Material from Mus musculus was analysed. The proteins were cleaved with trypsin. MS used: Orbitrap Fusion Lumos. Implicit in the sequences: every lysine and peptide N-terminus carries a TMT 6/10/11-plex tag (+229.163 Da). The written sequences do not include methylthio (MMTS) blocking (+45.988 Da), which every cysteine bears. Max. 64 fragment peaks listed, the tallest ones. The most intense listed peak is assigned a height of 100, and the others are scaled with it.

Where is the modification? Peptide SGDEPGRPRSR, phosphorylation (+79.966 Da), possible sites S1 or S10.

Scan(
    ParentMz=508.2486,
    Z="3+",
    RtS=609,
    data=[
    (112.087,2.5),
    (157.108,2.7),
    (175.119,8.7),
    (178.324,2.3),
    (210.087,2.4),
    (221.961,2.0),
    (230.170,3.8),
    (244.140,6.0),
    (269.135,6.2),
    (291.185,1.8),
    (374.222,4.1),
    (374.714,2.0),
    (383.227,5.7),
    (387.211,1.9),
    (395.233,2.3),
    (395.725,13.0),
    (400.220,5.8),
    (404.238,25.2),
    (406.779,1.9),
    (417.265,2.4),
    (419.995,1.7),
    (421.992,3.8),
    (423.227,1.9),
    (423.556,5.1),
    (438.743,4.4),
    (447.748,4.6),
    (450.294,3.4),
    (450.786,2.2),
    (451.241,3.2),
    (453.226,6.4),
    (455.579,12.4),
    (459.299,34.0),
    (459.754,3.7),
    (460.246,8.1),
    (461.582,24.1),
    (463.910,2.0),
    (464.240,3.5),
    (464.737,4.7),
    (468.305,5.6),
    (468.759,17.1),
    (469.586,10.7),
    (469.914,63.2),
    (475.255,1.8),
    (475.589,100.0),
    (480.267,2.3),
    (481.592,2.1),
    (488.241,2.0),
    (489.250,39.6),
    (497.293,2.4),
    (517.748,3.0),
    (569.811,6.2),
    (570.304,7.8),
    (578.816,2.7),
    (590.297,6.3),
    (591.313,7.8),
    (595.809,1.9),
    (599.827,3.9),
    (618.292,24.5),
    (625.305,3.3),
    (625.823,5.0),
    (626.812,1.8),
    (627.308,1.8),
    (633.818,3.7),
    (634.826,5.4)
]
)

The site is S10, that is, SGDEPGRPRS[Phospho]R. b3 at 489.250, b9²⁺ at 591.313 and b4 at 618.292 can be matched with the modification on S10, but not with it on S1.

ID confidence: 99%
Peak assignments:
112.087: imm. R-NH3
157.108: y1-H2O
175.119: y1
230.170: tag ion
244.140: y2-H3PO4
374.222: b2
404.238: y7-H3PO4²⁺
453.226: y7²⁺
464.737: b7²⁺
468.759: y8-H3PO4²⁺
475.589: parent-H3PO4³⁺
489.250: b3
497.293: y4-H3PO4
517.748: y8²⁺
590.297: a4
591.313: b9²⁺
618.292: b4
625.823: b10-H3PO4²⁺